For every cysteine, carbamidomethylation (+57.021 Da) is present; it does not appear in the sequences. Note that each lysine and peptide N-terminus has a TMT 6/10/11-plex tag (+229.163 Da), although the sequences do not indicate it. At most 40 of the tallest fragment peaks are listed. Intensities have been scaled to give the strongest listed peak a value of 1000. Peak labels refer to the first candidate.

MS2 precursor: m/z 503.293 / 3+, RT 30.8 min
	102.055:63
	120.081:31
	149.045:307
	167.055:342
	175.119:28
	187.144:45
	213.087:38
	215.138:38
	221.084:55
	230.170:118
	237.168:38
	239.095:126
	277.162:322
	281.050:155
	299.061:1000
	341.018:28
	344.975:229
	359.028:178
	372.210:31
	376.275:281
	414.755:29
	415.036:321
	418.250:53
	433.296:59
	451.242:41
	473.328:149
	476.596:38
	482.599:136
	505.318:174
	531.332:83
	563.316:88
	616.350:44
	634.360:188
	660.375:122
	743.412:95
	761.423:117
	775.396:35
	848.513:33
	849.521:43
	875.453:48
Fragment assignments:
- 376.275: y(1)
- 505.318: y(2)
- 634.360: y(3)
- 418.250: b(2)
- 531.332: b(3)
- 660.375: b(4)
- 761.423: b(5)
- 616.350: y(3)-H2O
- 743.412: b(5)-H2O
- 102.055: imm. E
- 230.170: whole tag
Suggested sequence: STIETLEEK (99%)
Elemental formula: C60[13C]8H116N12[15N]2O23; Calculated mass: 1506.8547 Da; Bonds covered: 7 of 8; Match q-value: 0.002; Observed mass: 1506.857 Da; Order not shown by the fragments: S1-T2

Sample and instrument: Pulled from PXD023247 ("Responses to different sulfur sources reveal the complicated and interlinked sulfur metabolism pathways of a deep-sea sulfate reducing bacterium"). Taxonomy: Oceanidesulfovibrio marinus. Digestion: trypsin. MS/MS on Q Exactive Plus, fragmentation by HCD.